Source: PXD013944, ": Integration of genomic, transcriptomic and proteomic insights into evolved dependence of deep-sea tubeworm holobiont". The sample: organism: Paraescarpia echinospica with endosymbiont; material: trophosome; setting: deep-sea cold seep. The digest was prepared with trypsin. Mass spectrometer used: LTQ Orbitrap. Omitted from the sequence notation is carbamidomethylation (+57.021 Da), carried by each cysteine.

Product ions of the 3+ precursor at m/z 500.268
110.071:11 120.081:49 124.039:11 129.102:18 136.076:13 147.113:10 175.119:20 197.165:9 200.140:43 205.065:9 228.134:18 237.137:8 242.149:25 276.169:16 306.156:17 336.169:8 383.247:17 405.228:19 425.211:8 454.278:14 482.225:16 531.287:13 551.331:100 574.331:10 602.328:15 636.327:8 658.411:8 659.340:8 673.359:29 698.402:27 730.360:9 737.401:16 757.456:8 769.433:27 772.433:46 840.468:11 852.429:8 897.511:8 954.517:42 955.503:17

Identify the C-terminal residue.
K = lysine.

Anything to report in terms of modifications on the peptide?
Yes, namely oxidation on M6.

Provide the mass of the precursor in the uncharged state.
Computed: 1497.782 Da. Method: (m/z − 1.00728) × 3.

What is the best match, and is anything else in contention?
AGIVGM(+15.99)GGAAFPAHVK [secure, 99%]

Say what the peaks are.
147.113 = y1, 383.247 = y3, 454.278 = y4, 551.331 = y5, 276.169 = y5++, 698.402 = y6, 769.433 = y7, 840.468 = y8, 897.511 = y9, 954.517 = y10, 242.149 = b3, 730.360 = b9, 129.102 = y1-H2O, 737.401 = b10-CH4SO, 205.065 = GM(+15.99) internal, 237.137 = HV internal, 306.156 = PAH internal, 405.228 = PAHV internal, 110.071 = H immonium, 120.081 = F immonium

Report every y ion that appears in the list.
y1, y3, y4, y5, y6, y7, y8, y9 and y10.